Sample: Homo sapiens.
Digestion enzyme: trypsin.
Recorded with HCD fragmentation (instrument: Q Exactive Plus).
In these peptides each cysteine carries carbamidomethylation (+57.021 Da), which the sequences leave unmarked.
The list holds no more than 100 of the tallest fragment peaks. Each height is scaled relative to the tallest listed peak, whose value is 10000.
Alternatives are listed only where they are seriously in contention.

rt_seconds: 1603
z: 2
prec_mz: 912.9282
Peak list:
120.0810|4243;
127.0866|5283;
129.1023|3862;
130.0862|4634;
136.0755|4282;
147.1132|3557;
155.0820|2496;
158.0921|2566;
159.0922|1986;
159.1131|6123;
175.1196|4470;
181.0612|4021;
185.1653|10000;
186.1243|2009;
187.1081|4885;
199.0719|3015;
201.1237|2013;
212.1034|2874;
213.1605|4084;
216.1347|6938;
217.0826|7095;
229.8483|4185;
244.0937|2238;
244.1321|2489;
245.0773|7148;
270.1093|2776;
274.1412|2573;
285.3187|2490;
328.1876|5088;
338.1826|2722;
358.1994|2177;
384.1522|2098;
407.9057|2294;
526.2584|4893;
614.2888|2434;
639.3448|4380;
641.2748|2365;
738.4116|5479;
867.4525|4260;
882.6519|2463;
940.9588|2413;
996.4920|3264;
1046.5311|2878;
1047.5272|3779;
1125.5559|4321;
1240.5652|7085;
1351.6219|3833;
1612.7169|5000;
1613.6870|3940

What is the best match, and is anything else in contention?
VIDEQDEEEVLSTYR (confidence 99%)

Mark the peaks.
imm Y at 136.0755, y1-NH3 at 158.0921, y1 at 175.1196, a2 at 185.1653, b2 at 213.1605, b3 at 328.1876, y2 at 338.1826, y4 at 526.2584, y5 at 639.3448, y6 at 738.4116, y7 at 867.4525, y8 at 996.4920, y9 at 1125.5559, y10 at 1240.5652, y11-NH3 at 1351.6219, y13 at 1612.7169

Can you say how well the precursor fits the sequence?
Error in ppm: -0.4 (calculated m/z 912.9285).